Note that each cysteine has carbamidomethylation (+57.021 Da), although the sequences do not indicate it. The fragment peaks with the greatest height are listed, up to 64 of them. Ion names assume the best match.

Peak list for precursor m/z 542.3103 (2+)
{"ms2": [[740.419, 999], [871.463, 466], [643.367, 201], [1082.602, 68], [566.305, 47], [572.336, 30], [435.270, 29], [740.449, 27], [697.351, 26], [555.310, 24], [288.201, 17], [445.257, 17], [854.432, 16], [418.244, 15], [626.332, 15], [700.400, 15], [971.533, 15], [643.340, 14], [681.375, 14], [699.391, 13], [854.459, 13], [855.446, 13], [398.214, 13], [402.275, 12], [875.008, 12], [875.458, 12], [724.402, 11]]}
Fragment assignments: 288.201 -> y2, 435.270 -> y3, 572.336 -> y4, 643.367 -> y5, 740.419 -> y6, 871.463 -> y7, 418.244 -> y3-NH3, 555.310 -> y4-NH3, 626.332 -> y5-NH3, 854.432 -> y7-NH3, 566.305 -> internal PAHFL
Likeliest peptide: IVMPAHFLR (99%)
Modified residues: none
Chemical formula: C51H82N14O10S
Calculated monoisotopic mass: 1082.6059 Da
Error: +0.1 ppm
Explained intensity: 86%
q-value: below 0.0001
Precursor neutral mass: 1082.606 Da
Residues the ladder does not order: I1-V2, L8-R9

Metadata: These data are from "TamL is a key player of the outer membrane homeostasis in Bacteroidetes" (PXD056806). Organism: Flavobacterium johnsoniae. The sample: medium: CYE medium. Protein digestion was performed with trypsin. Instrument: timsTOF Pro.